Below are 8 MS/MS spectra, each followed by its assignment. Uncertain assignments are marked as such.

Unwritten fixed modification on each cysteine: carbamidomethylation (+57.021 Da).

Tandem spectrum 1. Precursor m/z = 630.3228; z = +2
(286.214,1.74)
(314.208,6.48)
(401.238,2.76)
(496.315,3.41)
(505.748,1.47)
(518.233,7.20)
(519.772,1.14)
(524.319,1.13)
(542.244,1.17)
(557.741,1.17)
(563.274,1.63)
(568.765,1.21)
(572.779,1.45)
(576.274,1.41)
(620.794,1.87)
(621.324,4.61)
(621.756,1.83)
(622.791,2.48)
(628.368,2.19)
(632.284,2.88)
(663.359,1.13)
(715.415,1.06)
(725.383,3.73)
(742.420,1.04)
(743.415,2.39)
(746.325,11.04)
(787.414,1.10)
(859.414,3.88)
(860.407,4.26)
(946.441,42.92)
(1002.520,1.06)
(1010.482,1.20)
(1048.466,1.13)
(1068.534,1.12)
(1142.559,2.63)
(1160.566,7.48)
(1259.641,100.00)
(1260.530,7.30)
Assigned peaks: 518.233: y4; 632.284: y5 +N; 746.325: y6 +N; 859.414: y7 +I; 946.441: y8 +S; 1160.566: y9 +K[hydroxyisobutyryl]; 314.208: b2 +VK[hydroxyisobutyryl]; 401.238: b3 +S; 628.368: b5 +IN; 742.420: b6 +N; 1142.559: y9-H2O; 496.315: b4-H2O; 725.383: b6-NH3; 286.214: a2; 621.324: parent-H2O++; 1259.641: parent
Likeliest peptide: VK[hydroxyisobutyryl]SINNPDMR
Confidence in the match: 0.90
Alternative assignments: n/a
Bonds covered: 6 of 9
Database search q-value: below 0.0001
Organism: Mus musculus
Neutral mass: 1258.631 Da

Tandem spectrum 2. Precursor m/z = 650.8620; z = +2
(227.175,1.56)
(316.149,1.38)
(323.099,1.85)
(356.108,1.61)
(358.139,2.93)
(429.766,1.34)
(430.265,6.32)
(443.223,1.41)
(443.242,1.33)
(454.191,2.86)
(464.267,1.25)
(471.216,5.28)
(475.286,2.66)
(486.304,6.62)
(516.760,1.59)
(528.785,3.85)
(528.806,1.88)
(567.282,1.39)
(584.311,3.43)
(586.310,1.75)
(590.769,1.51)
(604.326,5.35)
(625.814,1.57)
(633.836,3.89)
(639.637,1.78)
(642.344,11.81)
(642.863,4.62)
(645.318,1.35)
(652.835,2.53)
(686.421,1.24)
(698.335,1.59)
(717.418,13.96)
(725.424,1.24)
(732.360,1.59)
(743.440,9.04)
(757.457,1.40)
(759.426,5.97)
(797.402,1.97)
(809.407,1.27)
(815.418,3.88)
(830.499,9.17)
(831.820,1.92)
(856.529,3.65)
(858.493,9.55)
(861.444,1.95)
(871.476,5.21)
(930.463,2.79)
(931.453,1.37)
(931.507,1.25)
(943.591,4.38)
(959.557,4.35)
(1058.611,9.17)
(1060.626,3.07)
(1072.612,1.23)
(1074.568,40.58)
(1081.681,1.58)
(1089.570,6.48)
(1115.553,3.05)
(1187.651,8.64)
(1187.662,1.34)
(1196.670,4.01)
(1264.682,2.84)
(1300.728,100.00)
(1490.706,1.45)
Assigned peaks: 475.286: y3 +NK[hydroxyisobutyryl]K; 604.326: y4 +E; 717.418: y5 +L; 830.499: y6 +I; 943.591: y7 +L; 1058.611: y8 +D; 358.139: b3 +NQD; 471.216: b4 +L; 584.311: b5 +I; 586.310: y4-H2O; 454.191: b4-NH3; 567.282: b5-NH3; 809.407: b7-NH3; 443.223: a4; 642.344: parent-NH3++
Likeliest peptide: NQDLILENK[hydroxyisobutyryl]K
Confidence in the match: 0.70
Alternative assignments: NQDLILENKK[hydroxyisobutyryl] (prob. 0.20)
Organism: Mus musculus
Neutral mass: 1299.709 Da

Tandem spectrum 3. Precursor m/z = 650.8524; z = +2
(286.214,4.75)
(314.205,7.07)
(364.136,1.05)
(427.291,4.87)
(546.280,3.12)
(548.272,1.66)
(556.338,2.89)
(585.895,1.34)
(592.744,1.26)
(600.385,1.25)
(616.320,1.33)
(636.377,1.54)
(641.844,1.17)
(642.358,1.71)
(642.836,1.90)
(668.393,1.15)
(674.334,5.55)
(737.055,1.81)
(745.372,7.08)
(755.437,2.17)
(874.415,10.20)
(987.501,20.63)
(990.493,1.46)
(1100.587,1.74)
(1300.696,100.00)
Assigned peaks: 546.280: y4; 674.334: y5 +Q; 745.372: y6 +A; 874.415: y7 +E; 987.501: y8 +L; 1100.587: y9 +L; 314.205: b2 +K[Lactyl]L; 427.291: b3 +L; 556.338: b4 +E; 755.437: b6 +AQ; 286.214: a2; 641.844: parent-H2O++; 1300.696: parent
Likeliest peptide: K[Lactyl]LLEAQSHFR
Confidence in the match: 0.90
Alternative assignments: n/a
Bonds covered: 6 of 9
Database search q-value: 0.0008
Organism: Mus musculus
Neutral mass: 1299.690 Da

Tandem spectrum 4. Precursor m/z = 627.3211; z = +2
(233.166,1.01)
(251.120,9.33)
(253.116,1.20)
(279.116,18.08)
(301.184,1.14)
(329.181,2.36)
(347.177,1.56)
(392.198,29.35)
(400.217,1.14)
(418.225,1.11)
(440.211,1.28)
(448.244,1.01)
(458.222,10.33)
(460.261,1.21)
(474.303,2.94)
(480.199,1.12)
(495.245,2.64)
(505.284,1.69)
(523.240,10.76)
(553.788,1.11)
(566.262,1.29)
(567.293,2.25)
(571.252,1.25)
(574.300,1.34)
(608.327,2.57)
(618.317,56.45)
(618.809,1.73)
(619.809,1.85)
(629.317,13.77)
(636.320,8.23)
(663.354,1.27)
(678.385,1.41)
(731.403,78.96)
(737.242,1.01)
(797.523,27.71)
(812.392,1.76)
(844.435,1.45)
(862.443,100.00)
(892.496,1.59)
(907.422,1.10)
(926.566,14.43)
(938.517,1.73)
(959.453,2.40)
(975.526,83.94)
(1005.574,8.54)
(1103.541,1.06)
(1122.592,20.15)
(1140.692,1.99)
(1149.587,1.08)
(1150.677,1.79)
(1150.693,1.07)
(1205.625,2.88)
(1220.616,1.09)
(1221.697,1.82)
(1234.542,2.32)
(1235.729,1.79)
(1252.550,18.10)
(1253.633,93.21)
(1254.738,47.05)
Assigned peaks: 618.317: y4; 731.403: y5 +L; 862.443: y6 +M; 975.526: y7 +L; 1122.592: y8 +F; 279.116: b2 +MF; 392.198: b3 +L; 523.240: b4 +M; 636.320: b5 +L; 844.435: y6-H2O; 251.120: a2; 495.245: a4; 608.327: a5; 618.809: parent-NH3++; 1253.633: parent; 301.184: int. NK[hydroxyisobutyryl]-CO; 329.181: int. NK[hydroxyisobutyryl]; 505.284: int. FLML
Likeliest peptide: MFLMLDNK[hydroxyisobutyryl]R
Confidence in the match: 0.90
Alternative assignments: n/a
Bonds covered: 5 of 8
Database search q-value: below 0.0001
Organism: Mus musculus
Neutral mass: 1252.628 Da

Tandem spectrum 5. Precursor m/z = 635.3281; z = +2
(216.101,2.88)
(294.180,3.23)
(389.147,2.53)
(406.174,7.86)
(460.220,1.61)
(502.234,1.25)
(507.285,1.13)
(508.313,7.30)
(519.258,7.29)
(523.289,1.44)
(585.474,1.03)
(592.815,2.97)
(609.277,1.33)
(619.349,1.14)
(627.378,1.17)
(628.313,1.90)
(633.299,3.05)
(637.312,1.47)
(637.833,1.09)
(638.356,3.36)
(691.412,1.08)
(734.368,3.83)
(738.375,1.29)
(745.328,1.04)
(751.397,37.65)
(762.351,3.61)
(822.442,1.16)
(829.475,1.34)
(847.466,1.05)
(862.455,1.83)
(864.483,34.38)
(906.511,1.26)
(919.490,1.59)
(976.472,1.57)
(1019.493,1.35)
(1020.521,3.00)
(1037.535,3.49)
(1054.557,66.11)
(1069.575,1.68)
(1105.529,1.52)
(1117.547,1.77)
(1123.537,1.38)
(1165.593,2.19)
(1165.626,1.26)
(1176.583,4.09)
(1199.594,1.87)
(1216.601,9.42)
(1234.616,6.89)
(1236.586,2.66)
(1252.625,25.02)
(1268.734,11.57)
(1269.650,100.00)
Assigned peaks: nothing assigned
Likeliest peptide: none found
Neutral mass: 1268.642 Da

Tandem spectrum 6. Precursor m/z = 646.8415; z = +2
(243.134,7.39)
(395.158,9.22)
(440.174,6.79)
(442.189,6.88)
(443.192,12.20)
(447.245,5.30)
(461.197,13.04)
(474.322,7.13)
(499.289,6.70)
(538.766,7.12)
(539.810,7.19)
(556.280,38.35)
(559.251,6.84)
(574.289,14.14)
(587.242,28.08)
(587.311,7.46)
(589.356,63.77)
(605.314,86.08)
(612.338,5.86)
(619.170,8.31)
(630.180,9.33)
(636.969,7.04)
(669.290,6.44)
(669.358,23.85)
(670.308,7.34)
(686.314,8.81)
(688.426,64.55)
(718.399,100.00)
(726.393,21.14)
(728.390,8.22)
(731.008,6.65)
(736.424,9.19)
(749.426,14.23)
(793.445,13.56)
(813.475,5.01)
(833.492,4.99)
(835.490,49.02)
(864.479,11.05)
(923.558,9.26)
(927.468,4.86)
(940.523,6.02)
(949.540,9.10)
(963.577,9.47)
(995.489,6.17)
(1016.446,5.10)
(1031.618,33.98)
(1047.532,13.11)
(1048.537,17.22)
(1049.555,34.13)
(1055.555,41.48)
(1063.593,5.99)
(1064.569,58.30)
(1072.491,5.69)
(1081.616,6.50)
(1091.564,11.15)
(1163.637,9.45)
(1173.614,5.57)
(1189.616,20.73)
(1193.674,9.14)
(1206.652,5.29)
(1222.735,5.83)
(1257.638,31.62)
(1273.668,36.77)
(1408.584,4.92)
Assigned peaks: 474.322: y3 +K[hydroxyisobutyryl]LK; 589.356: y4 +D; 688.426: y5 +V; 835.490: y6 +F; 949.540: y7 +N; 1064.569: y8 +D; 1163.637: y9 +V; 1047.532: y8-NH3; 440.174: b4-H2O; 587.242: b5-H2O; 686.314: b6-H2O; 1016.446: b8-NH3; 1048.537: y8-NH3 isotope
Likeliest peptide: EVDNFVDK[hydroxyisobutyryl]LK
Confidence in the match: 0.85
Alternative assignments: EVDNFVDKLK[hydroxyisobutyryl] (prob. 0.05)
Bonds covered: 7 of 9
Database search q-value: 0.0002
Organism: Mus musculus
Neutral mass: 1291.668 Da

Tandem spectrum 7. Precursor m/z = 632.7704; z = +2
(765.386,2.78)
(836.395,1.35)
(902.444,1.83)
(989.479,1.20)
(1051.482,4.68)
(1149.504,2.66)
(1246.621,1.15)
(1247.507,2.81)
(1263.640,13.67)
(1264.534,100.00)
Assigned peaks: 765.386: y6; 902.444: y7 +H; 989.479: y8 +S; 1149.504: y9 +C; 1264.534: parent
Likeliest peptide: DCSHGK[hydroxyisobutyryl]GFDR
Confidence in the match: 0.35
Alternative assignments: n/a
Neutral mass: 1263.526 Da

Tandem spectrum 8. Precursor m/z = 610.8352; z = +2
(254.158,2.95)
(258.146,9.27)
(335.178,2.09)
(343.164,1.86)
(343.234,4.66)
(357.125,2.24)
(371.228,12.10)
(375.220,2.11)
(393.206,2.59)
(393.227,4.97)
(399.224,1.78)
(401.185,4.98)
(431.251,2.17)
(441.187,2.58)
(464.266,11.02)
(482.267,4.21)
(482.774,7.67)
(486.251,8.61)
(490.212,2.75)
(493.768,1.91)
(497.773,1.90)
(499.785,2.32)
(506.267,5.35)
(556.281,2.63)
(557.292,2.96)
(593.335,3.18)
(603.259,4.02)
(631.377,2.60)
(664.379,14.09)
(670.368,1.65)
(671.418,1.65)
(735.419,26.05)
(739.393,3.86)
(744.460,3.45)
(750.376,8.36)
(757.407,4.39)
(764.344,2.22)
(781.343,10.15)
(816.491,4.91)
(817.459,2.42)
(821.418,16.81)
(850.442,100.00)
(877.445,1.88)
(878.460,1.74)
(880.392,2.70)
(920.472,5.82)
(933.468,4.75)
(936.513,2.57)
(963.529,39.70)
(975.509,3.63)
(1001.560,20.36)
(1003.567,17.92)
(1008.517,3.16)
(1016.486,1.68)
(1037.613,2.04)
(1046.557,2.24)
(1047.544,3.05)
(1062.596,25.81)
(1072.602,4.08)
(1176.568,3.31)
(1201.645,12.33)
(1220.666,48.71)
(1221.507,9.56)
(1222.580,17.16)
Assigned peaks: 393.227: y3 +FAR; 464.266: y4 +A; 664.379: y5 +K[Lactyl]; 735.419: y6 +A; 850.442: y7 +D; 963.529: y8 +I; 482.267: y8++; 1062.596: y9 +V; 258.146: b3 +SAV; 371.228: b4 +I; 486.251: b5 +D; 557.292: b6 +A; 757.407: b7 +K[Lactyl]; 975.509: b9 +AF; 1046.557: b10 +A; 739.393: b7-H2O; 343.234: a4; 1220.666: parent; 399.224: int. AVID
Likeliest peptide: SAVIDAK[Lactyl]AFAR
Confidence in the match: 0.90
Alternative assignments: n/a
Bonds covered: 9 of 10
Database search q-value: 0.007
Organism: Mus musculus
Neutral mass: 1219.656 Da

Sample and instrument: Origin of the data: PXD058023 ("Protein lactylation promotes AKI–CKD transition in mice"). Sample source (organism): Mus musculus. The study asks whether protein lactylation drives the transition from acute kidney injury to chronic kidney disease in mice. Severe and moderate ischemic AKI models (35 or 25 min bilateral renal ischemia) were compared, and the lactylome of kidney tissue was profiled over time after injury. Proteolysis was carried out with trypsin. Note that the instrument was timsTOF Pro. Note that fragments of known charge are reported as if singly charged.